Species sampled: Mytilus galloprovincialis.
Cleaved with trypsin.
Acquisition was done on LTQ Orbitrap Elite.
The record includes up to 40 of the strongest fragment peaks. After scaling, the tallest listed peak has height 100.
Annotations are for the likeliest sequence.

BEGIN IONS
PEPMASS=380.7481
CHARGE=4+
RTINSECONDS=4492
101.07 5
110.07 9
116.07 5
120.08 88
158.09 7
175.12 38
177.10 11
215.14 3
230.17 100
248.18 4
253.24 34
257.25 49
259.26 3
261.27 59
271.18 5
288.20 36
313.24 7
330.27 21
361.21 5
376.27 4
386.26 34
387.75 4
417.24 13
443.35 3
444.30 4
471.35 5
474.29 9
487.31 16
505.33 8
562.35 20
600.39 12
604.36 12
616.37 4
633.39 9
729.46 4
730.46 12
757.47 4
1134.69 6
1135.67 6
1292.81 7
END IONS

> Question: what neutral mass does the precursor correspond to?
The m/z less the proton mass (1.00728), all multiplied by 4, is 1518.963 Da.

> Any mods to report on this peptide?
Yes, as follows: a TMT 6/10/11-plex tag on K4 and a TMT 6/10/11-plex tag on K6.

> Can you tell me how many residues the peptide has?
9 residues long.

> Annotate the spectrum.
- y1 +R, 175.12
- y2 +L, 288.20
- y3 +E, 417.24
- y4^2+ +K[+229.1629], 387.75
- y5^2+ +I, 444.30
- b4, 633.39
- y1-NH3, 158.09
- y2-NH3, 271.18
- a2, 101.07
- int GFK[+229.1629], 562.35
- int IK[+229.1629]E, 600.39
- imm(F), 120.08
- cleaved tag, 230.17

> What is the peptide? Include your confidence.
  AGFK[+229.1629]IK[+229.1629]ELR (prob. 99%)